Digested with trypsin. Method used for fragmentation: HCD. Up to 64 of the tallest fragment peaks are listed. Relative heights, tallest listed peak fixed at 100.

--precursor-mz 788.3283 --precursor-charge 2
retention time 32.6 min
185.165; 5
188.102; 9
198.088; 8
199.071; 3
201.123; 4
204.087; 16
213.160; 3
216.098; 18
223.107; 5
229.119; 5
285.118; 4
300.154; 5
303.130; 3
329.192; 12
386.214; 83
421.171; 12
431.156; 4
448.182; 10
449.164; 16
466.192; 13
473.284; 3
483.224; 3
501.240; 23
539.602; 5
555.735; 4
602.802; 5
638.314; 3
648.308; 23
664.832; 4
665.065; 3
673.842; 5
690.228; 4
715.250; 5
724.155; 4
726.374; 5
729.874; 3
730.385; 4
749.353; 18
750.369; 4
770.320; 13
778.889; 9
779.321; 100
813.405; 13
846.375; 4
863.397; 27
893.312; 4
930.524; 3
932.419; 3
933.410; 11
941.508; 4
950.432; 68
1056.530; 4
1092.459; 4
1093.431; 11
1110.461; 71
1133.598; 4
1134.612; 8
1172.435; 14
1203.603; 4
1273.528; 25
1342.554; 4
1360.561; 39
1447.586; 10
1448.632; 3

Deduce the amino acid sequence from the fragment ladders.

Given a precursor m/z of 788.3283 and a charge of 2+, the neutral mass equals 1574.642 Da.

y series (read from the C-terminus; start 19.018, water plus a proton):
y 329.192: +310.174 = a gap, not read here
y 386.214: +57.022 = G
y 501.240: +115.026 = D
y 648.308: +147.068 = F
y 749.353: +101.045 = T
y 863.397: +114.044 = N
y 950.432: +87.035 = S
y 1110.461: +160.029 = C(+57.02)
y 1273.528: +163.067 = Y
y 1360.561: +87.033 = S
y 1447.586: +87.025 = S
Step from the final y ion to the whole peptide (MH+): 128.06 = Q

b fragments, read from the N-terminus, starting with one proton (1.007):
b2 216.098: +215.091 = a gap that fits N + T, or Q + S (order open)
b3 303.130: +87.032 = S
b4 466.192: +163.062 = Y

That gives QSSYC[Carbamidomethyl]SNTFDG[gap 310.174]; these steps do not settle the rest.

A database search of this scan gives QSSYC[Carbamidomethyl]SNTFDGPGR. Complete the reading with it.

- PGR: calculated 310.175, observed 310.174
Whole peptide: calculated 1574.642 Da, measured 1574.642.

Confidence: 99%
Ion assignments:
| m/z | ion |
|---|---|
| 188.102 | a2 |
| 198.088 | b2-H2O |
| 199.071 | b2-NH3 |
| 216.098 | b2 |
| 285.118 | b3-H2O |
| 303.130 | b3 |
| 329.192 | y3 |
| 386.214 | y4 |
| 421.171 | int TFDG |
| 448.182 | b4-H2O |
| 449.164 | b4-NH3 |
| 466.192 | b4 |
| 483.224 | y5-H2O |
| 501.240 | y5 |
| 555.735 | y10++ |
| 648.308 | y6 |
| 749.353 | y7 |
| 779.321 | p-H2O++ |
| 846.375 | y8-NH3 |
| 863.397 | y8 |
| 932.419 | y9-H2O |
| 933.410 | y9-NH3 |
| 950.432 | y9 |
| 1092.459 | y10-H2O |
| 1093.431 | y10-NH3 |
| 1110.461 | y10 |
| 1172.435 | b10-H2O |
| 1273.528 | y11 |
| 1342.554 | y12-H2O |
| 1360.561 | y12 |
| 1447.586 | y13 |